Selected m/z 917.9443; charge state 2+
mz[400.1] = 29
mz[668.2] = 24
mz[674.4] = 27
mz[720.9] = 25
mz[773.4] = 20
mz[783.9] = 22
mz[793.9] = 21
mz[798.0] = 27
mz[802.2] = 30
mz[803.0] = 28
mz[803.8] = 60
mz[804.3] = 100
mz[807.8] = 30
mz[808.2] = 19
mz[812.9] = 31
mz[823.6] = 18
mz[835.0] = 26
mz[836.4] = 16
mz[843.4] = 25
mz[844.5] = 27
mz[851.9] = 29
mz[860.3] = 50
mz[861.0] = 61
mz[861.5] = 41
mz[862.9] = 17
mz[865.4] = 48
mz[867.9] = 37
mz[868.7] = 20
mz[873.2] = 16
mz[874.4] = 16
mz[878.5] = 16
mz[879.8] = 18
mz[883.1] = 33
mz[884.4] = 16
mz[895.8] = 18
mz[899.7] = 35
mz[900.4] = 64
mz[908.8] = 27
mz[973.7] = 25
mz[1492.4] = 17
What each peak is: 400.1 y3, 674.4 y5, 773.4 y6, 844.5 y7, 908.8 prec-H2O++, 973.7 y8 or b8-H2O
Candidate sequences:
#1 LTKFENEEAVC[+57.0215]NPQR 0.99
Calculated mass: 1833.8679 Da; Mass error: +3.3 ppm; Share of listed intensity explained: 13%; Bond coverage: 4 of 14; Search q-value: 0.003; Measured neutral mass: 1833.874 Da; Order taken from the database: L1-E8, C11-N12, P13-R15

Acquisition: Sample source (organism): Arabidopsis thaliana. The study searches for proteins interacting with ARGONAUTE 1 (AGO1) in Arabidopsis seedlings grown under copper deficiency or copper sufficiency. Twin-Strep-tagged AGO1 complexes from independent transgenic lines were affinity purified and identified by tandem MS, with a TST-GFP line as a control for nonspecific binding. Sample conditions: strain: Col-0; material: seedlings; time: 12 days growth; extract: Strep-Tactin affinity purification of TST-AGO1 complexes. Protein digestion was performed with trypsin. Acquisition details: instrument Orbitrap Fusion, fragmentation CID. Fragment tolerance: 0.5 m/z.